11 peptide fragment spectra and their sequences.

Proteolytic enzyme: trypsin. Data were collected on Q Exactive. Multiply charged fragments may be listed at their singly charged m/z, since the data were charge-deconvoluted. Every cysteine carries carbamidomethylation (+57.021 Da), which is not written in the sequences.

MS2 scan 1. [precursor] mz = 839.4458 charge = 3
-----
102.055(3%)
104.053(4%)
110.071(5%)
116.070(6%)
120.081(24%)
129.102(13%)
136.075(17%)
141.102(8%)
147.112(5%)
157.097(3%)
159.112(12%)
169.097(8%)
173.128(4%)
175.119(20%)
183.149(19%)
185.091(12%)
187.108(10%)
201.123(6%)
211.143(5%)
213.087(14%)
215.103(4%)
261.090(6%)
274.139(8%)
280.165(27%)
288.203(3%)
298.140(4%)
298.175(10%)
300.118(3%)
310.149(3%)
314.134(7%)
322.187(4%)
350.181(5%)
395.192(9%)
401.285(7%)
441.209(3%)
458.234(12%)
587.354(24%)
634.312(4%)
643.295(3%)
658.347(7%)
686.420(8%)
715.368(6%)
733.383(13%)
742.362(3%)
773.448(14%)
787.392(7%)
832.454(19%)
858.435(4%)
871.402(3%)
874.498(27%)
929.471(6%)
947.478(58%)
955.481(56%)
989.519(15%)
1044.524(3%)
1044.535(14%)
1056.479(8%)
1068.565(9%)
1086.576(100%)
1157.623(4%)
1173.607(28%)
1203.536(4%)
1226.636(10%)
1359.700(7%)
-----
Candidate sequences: {"KFEAGTVVDPISVSPDTSVGELLR": "high"}
Theoretical neutral mass: 2515.3170 Da
Marked peaks: 175.119 y1, 288.203 y2, 401.285 y3, 587.354 y5, 686.420 y6, 773.448 y7, 874.498 y8, 989.519 y9, 1086.576 y10, 1173.607 y11, 1359.700 y13, 634.312 b6, 733.383 b7, 832.454 b8, 947.478 b9, 1044.535 b10, 1157.623 b11, 1068.565 y10-H2O, 458.234 b4-H2O, 715.368 b7-H2O, 929.471 b9-H2O, 1226.636 b12-H2O, 129.102 VG-CO internal, 157.097 VG internal, 159.112 SV-CO internal, 169.097 SV-H2O internal, 173.128 TV-CO internal, 183.149 PI-CO internal, 185.091 SP internal, 187.108 SV internal, 201.123 TV internal, 211.143 PI internal, 213.087 DP internal, 215.103 VD internal, 274.139 SVS internal, 280.165 PIS-H2O internal, 298.175 PIS internal, 300.118 SPD internal, 314.134 PDT internal, 102.055 imm. E, 120.081 imm. F

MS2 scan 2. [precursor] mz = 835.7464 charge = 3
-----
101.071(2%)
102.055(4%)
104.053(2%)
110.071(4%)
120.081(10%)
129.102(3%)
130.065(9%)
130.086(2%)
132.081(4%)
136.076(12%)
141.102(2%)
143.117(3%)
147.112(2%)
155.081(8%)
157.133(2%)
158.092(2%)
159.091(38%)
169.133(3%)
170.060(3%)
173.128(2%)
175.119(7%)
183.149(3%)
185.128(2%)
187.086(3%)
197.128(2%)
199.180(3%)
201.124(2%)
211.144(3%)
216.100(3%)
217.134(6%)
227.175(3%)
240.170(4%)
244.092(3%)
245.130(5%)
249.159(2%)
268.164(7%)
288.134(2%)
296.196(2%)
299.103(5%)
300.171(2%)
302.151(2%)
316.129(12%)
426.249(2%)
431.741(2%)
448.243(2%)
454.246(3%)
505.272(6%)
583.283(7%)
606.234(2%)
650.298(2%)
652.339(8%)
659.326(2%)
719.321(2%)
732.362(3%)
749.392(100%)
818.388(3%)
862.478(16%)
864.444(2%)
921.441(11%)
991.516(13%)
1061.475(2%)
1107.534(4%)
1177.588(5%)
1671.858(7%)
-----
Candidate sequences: {"IMGCSGLVNEPGLWELPFGTTAR": "high"}
Theoretical neutral mass: 2504.2192 Da
Marked peaks: 175.119 y1, 448.243 y4, 505.272 y5, 652.339 y6, 749.392 y7, 862.478 y8, 431.741 y8++, 991.516 y9, 1177.588 y10, 245.130 b2, 302.151 b3, 606.234 b6, 719.321 b7, 818.388 b8, 1061.475 b10, 158.092 y1-NH3, 732.362 y7-NH3, 217.134 a2, 155.081 PG internal, 183.149 LP-CO internal, 211.144 LP internal, 244.092 NE internal, 268.164 PGL internal, 288.134 WE-CO internal, 300.171 LW internal, 316.129 WE internal, 454.246 PGLW internal, 583.283 PGLWE internal, 102.055 imm. E, 104.053 imm. M, 120.081 imm. F, 159.091 imm. W

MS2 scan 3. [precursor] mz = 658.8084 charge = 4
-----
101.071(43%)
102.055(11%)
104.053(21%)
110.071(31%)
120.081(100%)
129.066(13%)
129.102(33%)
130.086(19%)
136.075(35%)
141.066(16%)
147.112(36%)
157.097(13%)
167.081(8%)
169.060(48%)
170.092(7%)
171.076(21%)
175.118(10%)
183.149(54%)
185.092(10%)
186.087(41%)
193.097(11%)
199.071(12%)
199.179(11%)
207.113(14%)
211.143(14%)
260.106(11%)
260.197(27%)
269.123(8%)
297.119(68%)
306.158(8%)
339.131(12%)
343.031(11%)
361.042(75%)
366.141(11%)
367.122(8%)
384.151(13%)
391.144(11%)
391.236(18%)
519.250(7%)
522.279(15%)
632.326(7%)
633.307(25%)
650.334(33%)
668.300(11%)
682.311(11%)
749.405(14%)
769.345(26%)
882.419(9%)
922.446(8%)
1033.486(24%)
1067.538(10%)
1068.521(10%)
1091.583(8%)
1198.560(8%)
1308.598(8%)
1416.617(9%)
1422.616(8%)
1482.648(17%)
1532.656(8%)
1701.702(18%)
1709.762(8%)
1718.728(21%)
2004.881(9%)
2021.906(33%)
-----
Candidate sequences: {"EGQSPIGYHEAHQMGNFVQMMLK": "fairly high"}
Theoretical neutral mass: 2631.2032 Da
Marked peaks: 147.112 y1, 260.197 y2, 391.236 y3, 522.279 y4, 650.334 y5, 749.405 y6, 1067.538 y9, 129.102 y1-H2O, 130.086 y1-NH3, 633.307 y5-NH3, 169.060 b2-H2O, 297.119 b3-H2O, 384.151 b4-H2O, 1416.617 b13-H2O, 1718.728 b16-H2O, 102.055 a1, 157.097 SP-CO internal, 167.081 SP-H2O internal, 183.149 PI-CO internal, 185.092 SP internal, 186.087 GQ internal, 211.143 PI internal, 260.106 QM internal, 391.144 QMM internal, 101.071 imm. Q, 104.053 imm. M, 110.071 imm. H, 120.081 imm. F, 136.075 imm. Y

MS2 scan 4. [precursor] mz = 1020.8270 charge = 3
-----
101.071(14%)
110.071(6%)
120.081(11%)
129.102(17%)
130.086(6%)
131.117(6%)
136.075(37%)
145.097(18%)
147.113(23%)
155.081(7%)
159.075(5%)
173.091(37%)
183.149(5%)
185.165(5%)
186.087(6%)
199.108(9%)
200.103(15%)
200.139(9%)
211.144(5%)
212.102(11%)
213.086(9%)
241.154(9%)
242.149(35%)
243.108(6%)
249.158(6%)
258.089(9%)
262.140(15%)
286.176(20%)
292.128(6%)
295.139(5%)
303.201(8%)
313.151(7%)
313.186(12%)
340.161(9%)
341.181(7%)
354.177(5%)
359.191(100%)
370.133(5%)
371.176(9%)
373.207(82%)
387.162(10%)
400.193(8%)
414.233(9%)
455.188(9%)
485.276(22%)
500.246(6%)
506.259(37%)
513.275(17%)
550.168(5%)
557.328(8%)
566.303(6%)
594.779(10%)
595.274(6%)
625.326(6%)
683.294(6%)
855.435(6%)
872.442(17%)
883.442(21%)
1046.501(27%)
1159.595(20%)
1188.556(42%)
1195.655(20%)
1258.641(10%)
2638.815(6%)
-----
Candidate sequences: {"ENRLPCIYLVDSGGANLPNQDEVFPDK": "fairly high"}
Theoretical neutral mass: 3059.4658 Da
Marked peaks: 147.113 y1, 262.140 y2, 359.191 y3, 506.259 y4, 1188.556 y10, 594.779 y10++, 400.193 b3, 513.275 b4, 883.442 b7, 1046.501 b8, 1159.595 b9, 129.102 y1-H2O, 130.086 y1-NH3, 341.181 y3-H2O, 183.149 LP-CO internal, 186.087 AN internal, 211.144 LP internal, 212.102 PN internal, 213.086 PD internal, 243.108 NQ internal, 258.089 PC internal, 340.161 PNQ internal, 371.176 LPC internal, 455.188 PNQD internal, 683.294 PNQDEV internal, 101.071 imm. Q, 120.081 imm. F, 136.075 imm. Y

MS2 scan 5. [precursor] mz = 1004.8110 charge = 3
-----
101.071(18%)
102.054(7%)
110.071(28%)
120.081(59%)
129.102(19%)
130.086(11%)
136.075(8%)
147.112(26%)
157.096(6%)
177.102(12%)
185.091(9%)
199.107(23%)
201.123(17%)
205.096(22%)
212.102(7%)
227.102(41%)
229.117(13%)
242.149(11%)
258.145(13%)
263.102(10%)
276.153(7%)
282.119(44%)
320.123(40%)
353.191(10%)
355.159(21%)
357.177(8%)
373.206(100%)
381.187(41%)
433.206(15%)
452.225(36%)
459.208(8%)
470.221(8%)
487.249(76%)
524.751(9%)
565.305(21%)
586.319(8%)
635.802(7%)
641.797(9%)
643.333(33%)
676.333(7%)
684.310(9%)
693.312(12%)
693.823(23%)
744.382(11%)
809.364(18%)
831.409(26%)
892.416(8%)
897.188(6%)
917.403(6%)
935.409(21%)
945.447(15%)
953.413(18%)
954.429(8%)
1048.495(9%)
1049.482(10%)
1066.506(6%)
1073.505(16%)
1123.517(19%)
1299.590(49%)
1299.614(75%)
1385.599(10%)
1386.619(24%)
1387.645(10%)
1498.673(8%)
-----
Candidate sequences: {"SGHVALEDGSLGFDLQSPEQNSTGVNPEK": "high"}
Theoretical neutral mass: 3011.4108 Da
Marked peaks: 147.112 y1, 276.153 y2, 373.206 y3, 487.249 y4, 586.319 y5, 643.333 y6, 744.382 y7, 831.409 y8, 945.447 y9, 1073.505 y10, 1299.614 y12, 1386.619 y13, 693.823 y13++, 282.119 b3, 381.187 b4, 452.225 b5, 565.305 b6, 809.364 b8, 953.413 b10, 1066.506 b11, 1123.517 b12, 635.802 b13++, 1385.599 b14, 693.312 b14++, 129.102 y1-H2O, 130.086 y1-NH3, 258.145 y2-H2O, 470.221 y4-NH3, 641.797 y12-NH3++, 676.333 b7-H2O, 935.409 b10-H2O, 1048.495 b11-H2O, 524.751 b11-H2O++, 684.310 b14-H2O++, 353.191 a4, 157.096 GV internal, 177.102 GF-CO internal, 185.091 SP internal, 199.107 PE-CO internal, 201.123 SL internal, 205.096 GF internal, 212.102 NP internal, 227.102 PE internal, 229.117 DL internal, 242.149 LQ internal, 263.102 FD internal, 320.123 GFD internal, 355.159 PEQ internal, 357.177 DLQ internal, 433.206 LGFD internal, 101.071 imm. Q, 102.054 imm. E, 110.071 imm. H, 120.081 imm. F

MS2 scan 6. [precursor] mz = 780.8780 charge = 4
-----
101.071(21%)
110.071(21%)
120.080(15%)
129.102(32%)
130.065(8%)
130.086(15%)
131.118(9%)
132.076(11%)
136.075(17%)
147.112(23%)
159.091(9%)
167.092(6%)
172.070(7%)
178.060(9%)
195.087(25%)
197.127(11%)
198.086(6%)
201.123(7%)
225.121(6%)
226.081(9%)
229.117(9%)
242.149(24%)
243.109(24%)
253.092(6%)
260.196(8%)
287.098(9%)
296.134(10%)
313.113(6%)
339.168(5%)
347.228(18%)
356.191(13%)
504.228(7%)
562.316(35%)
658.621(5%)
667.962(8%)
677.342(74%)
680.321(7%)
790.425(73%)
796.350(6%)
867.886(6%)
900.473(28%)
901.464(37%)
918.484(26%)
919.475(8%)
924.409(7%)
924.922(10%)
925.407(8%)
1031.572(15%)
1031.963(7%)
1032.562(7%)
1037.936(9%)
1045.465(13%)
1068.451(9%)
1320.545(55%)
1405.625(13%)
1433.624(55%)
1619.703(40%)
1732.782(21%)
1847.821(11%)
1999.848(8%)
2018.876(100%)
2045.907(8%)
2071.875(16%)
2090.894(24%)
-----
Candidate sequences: {"GHTAHYCQIHDLWLDNGALQIDSQSLK": "high"}
Theoretical neutral mass: 3119.4883 Da
Marked peaks: 147.112 y1, 260.196 y2, 347.228 y3, 562.316 y5, 677.342 y6, 790.425 y7, 918.484 y8, 1031.572 y9, 195.087 b2, 296.134 b3, 504.228 b5, 1068.451 b9, 1320.545 b11, 1433.624 b12, 1619.703 b13, 1732.782 b14, 1847.821 b15, 924.409 b15++, 2018.876 b17, 1045.465 b18++, 129.102 y1-H2O, 130.086 y1-NH3, 900.473 y8-H2O, 901.464 y8-NH3, 167.092 a2, 172.070 NG internal, 201.123 SL internal, 229.117 DL internal, 242.149 QI internal, 243.109 NGA internal, 253.092 HD internal, 287.098 DNG internal, 356.191 NGAL internal, 101.071 imm. Q, 110.071 imm. H, 136.075 imm. Y, 159.091 imm. W

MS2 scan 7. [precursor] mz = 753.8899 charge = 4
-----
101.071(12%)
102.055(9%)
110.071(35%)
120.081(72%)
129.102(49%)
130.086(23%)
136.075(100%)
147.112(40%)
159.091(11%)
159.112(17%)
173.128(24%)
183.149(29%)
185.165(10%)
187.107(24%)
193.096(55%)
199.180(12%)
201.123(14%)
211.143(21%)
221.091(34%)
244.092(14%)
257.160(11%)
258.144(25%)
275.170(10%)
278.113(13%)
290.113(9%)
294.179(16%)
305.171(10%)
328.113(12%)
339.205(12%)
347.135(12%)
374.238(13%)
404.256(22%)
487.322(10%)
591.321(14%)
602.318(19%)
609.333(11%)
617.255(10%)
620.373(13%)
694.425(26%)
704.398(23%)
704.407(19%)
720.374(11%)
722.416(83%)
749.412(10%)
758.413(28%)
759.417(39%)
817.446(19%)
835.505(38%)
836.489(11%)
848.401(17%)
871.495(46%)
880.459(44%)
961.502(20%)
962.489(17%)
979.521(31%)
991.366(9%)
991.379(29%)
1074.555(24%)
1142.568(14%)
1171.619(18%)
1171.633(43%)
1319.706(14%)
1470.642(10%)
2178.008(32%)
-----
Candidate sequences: {"KLEHTLIPDDFTYHDISGLSNEIVQK": "fairly high"}
Theoretical neutral mass: 3011.5240 Da
Marked peaks: 147.112 y1, 275.170 y2, 374.238 y3, 487.322 y4, 817.446 y7, 720.374 y13++, 2178.008 y19, 609.333 b5, 305.171 b5++, 722.416 b6, 835.505 b7, 129.102 y1-H2O, 130.086 y1-NH3, 257.160 y2-H2O, 258.144 y2-NH3, 591.321 b5-H2O, 704.407 b6-H2O, 694.425 a6, 328.113 PDD internal, 101.071 imm. Q, 102.055 imm. E, 110.071 imm. H, 120.081 imm. F, 136.075 imm. Y

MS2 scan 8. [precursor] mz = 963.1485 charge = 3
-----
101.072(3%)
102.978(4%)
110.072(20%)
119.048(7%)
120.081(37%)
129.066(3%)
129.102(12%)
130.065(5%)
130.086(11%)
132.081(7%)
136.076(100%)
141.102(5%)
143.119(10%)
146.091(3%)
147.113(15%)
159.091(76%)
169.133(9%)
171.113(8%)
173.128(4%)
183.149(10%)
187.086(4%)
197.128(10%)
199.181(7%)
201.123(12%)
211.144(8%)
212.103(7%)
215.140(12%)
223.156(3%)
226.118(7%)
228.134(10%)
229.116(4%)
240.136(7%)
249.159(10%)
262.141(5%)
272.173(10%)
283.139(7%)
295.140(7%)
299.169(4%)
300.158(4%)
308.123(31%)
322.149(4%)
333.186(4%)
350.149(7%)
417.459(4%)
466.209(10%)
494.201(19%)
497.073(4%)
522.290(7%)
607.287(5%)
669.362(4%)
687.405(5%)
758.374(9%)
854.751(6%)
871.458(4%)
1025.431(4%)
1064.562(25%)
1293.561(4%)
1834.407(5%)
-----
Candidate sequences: {"SGYWIGSSYIHLGDSTVPNALFFLDK": "fairly high"}
Theoretical neutral mass: 2886.4228 Da
Marked peaks: 147.113 y1, 262.141 y2, 522.290 y4, 669.362 y5, 1064.562 y9, 308.123 b3, 494.201 b4, 607.287 b5, 129.102 y1-H2O, 130.086 y1-NH3, 466.209 a4, 143.119 IG-CO internal, 169.133 VP-CO internal, 171.113 IG internal, 173.128 TV-CO internal, 197.128 VP internal, 201.123 TV internal, 212.103 PN internal, 229.116 LD internal, 283.139 PNA internal, 299.169 NAL internal, 350.149 YW internal, 110.072 imm. H, 120.081 imm. F, 136.076 imm. Y, 159.091 imm. W

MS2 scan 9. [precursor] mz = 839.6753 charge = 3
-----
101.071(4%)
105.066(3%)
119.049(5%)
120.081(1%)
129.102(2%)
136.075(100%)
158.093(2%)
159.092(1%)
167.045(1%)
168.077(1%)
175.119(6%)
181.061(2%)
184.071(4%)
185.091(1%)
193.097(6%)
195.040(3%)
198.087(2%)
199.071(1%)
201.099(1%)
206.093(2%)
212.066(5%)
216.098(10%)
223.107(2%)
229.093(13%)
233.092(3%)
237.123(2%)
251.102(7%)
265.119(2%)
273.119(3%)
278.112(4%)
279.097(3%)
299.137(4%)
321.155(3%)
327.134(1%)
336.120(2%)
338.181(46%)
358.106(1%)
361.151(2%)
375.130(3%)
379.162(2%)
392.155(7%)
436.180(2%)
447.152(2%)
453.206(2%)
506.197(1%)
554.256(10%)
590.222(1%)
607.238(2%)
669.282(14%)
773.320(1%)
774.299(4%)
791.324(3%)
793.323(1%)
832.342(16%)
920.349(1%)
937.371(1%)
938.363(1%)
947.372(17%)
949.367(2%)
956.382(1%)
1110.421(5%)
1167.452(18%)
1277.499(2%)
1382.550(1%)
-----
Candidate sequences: {"NNYNTTTYYSQGYDYDTDYR": "high"}
Theoretical neutral mass: 2516.0040 Da
Marked peaks: 175.119 y1, 338.181 y2, 453.206 y3, 554.256 y4, 669.282 y5, 832.342 y6, 947.372 y7, 1110.421 y8, 1167.452 y9, 1382.550 y11, 229.093 b2, 392.155 b3, 506.197 b4, 607.238 b5, 158.093 y1-NH3, 321.155 y2-NH3, 436.180 y3-NH3, 1277.499 y10-H2O, 212.066 b2-NH3, 375.130 b3-NH3, 590.222 b5-NH3, 791.324 b7-H2O, 201.099 a2, 198.087 NT-H2O internal, 216.098 NT internal, 223.107 YS-CO internal, 233.092 YS-H2O internal, 237.123 TY-CO internal, 251.102 YS internal, 265.119 TY internal, 273.119 SQG internal, 278.112 NY internal, 279.097 YD internal, 299.137 YY-CO internal, 327.134 YY internal, 336.120 GYD internal, 361.151 YNT-H2O internal, 379.162 YNT internal, 101.071 imm. Q, 136.075 imm. Y

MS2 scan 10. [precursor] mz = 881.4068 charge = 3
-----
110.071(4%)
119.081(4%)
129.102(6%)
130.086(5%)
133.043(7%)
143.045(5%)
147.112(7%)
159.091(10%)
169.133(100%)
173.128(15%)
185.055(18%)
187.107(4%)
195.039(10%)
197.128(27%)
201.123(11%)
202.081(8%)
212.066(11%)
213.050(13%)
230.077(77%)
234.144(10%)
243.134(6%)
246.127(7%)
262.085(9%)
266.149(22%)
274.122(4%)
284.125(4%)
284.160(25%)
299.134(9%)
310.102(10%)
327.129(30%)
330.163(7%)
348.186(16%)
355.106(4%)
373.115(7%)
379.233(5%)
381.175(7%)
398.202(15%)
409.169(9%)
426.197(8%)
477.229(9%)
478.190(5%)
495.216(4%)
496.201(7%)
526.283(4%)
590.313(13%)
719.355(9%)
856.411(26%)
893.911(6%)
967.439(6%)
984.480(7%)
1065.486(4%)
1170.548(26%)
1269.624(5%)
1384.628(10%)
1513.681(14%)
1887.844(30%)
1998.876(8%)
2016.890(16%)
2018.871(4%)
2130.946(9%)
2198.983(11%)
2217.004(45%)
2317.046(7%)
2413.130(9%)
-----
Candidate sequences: {"DNPVSLETCIEDVWQHELENSK": "high"}
Theoretical neutral mass: 2641.1966 Da
Marked peaks: 147.112 y1, 234.144 y2, 348.186 y3, 477.229 y4, 590.313 y5, 719.355 y6, 984.480 y8, 1170.548 y9, 1269.624 y10, 1513.681 y12, 893.911 y14++, 1887.844 y15, 2016.890 y16, 1065.486 y17++, 2217.004 y18, 2413.130 y20, 230.077 b2, 327.129 b3, 426.197 b4, 129.102 y1-H2O, 130.086 y1-NH3, 967.439 y8-NH3, 1998.876 y16-H2O, 2198.983 y18-H2O, 212.066 b2-H2O, 213.050 b2-NH3, 310.102 b3-NH3, 409.169 b4-NH3, 495.216 b5-H2O, 496.201 b5-NH3, 202.081 a2, 299.134 a3, 398.202 a4, 169.133 PV-CO internal, 173.128 SL-CO internal, 187.107 VS internal, 197.128 PV internal, 201.123 SL internal, 243.134 LE internal, 246.127 CI-CO internal, 262.085 TC internal, 266.149 PVS-H2O internal, 274.122 CI internal, 284.160 PVS internal, 330.163 SLE internal, 526.283 PVSLE internal, 110.071 imm. H, 133.043 imm. C(cam), 159.091 imm. W

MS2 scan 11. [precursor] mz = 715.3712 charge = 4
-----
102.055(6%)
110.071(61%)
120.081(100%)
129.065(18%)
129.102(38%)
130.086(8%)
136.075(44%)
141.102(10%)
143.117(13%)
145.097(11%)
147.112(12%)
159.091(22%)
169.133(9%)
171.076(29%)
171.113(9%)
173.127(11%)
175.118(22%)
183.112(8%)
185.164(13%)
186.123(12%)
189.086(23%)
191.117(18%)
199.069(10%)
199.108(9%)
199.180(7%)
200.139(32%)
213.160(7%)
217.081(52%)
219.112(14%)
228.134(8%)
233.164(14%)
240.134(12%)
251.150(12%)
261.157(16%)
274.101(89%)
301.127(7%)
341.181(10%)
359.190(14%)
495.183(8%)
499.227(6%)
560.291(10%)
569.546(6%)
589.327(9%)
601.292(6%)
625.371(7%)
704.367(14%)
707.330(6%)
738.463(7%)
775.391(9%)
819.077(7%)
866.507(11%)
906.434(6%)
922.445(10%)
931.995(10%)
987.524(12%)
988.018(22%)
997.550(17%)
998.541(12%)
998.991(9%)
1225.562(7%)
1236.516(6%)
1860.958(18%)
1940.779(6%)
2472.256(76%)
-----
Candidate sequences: {"TDGLPTYHLANVVDDHLMQITHVIR": "fairly high"}
Theoretical neutral mass: 2857.4545 Da
Marked peaks: 175.118 y1, 625.371 y5, 738.463 y6, 866.507 y7, 997.550 y8, 1860.958 y16, 987.524 y17++, 704.367 y18+++, 2472.256 y21, 217.081 b2, 274.101 b3, 199.069 b2-H2O, 922.445 b17-H2O++, 189.086 a2, 143.117 GL-CO internal, 171.113 GL internal, 199.108 PT internal, 251.150 HL internal, 301.127 YH internal, 499.227 PTYH internal, 110.071 imm. H, 136.075 imm. Y, 988.018 y17++ iso1